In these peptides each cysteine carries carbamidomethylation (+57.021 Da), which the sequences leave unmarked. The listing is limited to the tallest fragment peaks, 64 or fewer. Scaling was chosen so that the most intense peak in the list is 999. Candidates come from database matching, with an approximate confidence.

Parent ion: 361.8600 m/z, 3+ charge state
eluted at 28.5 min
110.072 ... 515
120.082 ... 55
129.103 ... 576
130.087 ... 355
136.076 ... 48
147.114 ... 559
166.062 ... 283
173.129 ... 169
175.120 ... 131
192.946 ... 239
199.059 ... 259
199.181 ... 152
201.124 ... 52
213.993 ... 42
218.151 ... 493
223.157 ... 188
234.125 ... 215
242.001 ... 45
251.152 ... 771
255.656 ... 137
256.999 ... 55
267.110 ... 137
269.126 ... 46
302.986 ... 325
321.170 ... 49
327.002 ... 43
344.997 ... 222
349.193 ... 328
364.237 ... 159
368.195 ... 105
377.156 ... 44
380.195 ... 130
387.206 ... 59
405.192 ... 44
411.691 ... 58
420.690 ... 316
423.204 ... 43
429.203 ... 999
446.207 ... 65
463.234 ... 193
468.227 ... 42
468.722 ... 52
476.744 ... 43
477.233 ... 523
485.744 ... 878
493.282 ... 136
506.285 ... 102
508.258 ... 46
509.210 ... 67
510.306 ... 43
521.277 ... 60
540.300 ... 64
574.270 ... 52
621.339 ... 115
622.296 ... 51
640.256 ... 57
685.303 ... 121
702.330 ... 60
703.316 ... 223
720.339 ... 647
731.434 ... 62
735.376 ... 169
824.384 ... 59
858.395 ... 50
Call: LLHEQNMAK (confident)
Matched intensity: 73%
Bond coverage: 8 of 8
From protein: Eukaryotic translation initiation factor 3 subunit M (EIF3M, Q7L2H7)
Residues: 268-276
Organism: Homo sapiens
Stretches of unproven order: none
Peak labels: Imm-H 110.07 | y1-H2O 129.10 | y1-NH3 130.09 | y1 147.11 | a2 199.18 | y2-NH3 201.12 | y2 218.15 | int. LH-CO 223.16 | int. LH 251.15 | int. HE 267.11 | y3 349.19 | b3 364.24 | b6++ 368.20 | int. LHE 380.20 | y7-NH3++ 420.69 | y7++ 429.20 | y4-NH3 446.21 | y4 463.23 | y8-H2O++ 476.74 | y8-NH3++ 477.23 | y8++ 485.74 | b4 493.28 | int. LHEQ 508.26 | int. HEQN 509.21 | y5-NH3 574.27 | b5 621.34 | y6-H2O 702.33 | y6-NH3 703.32 | y6 720.34 | b6 735.38

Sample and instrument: This sample is of Homo sapiens origin. Spectra were acquired by HCD fragmentation.